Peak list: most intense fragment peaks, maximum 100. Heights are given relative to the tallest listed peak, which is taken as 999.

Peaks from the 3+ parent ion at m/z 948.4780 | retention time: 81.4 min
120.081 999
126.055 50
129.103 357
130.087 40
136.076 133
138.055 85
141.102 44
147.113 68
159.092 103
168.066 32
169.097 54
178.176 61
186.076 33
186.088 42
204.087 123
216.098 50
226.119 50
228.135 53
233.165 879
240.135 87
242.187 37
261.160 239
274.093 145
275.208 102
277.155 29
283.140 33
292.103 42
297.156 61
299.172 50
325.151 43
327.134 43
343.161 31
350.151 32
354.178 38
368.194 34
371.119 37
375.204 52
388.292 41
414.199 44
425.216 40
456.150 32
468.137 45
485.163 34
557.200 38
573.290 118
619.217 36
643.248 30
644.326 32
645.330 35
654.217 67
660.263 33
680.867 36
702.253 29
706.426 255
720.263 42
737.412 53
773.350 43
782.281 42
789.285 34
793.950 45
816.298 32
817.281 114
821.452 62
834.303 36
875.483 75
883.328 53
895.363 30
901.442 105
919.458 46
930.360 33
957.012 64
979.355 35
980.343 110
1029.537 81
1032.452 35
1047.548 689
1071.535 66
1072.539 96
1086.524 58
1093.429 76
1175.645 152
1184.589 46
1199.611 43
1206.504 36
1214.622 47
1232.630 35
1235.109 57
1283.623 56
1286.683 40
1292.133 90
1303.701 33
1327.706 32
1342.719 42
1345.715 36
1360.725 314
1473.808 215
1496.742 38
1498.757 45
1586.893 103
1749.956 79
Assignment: FLNTN(-17.03)GDWYYILGQKPEDGGGFLKK
Confidence in the match: 70%
Other possibilities: none of these (30%)
Peak identities: 147.113 y1 +K, 275.208 y2 +K, 388.292 y3 +L, 706.426 y7, 821.452 y8 +D, 1047.548 y10 +PE, 1175.645 y11 +K, 1303.701 y12 +Q, 1360.725 y13 +G, 680.867 y13++, 1473.808 y14 +L, 737.412 y14++, 1586.893 y15 +I, 793.950 y15++, 1749.956 y16 +Y, 875.483 y16++, 957.012 y17++ +Y, 1184.589 y21++, 1235.109 y22++ +T, 1292.133 y23++ +N, 261.160 b2 +FL, 375.204 b3 +N, 129.103 y1-H2O, 130.087 y1-NH3, 1029.537 y10-H2O, 1286.683 y12-NH3, 1342.719 y13-H2O, 1283.623 y23-NH3++, 233.165 a2, 186.088 internal-GQ, 216.098 internal-NT, 228.135 internal-LN, 242.187 internal-LK, 277.155 internal-YI, 299.172 internal-LGQ, 327.134 internal-YY, 350.151 internal-WY, 371.119 internal-TN(-17.03)GD, 456.150 internal-N(-17.03)GDW, 120.081 imm(F), 136.076 imm(Y), 159.092 imm(W)

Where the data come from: Proteins were subjected to digestion with trypsin. Acquisition: HCD on Orbitrap Fusion Lumos.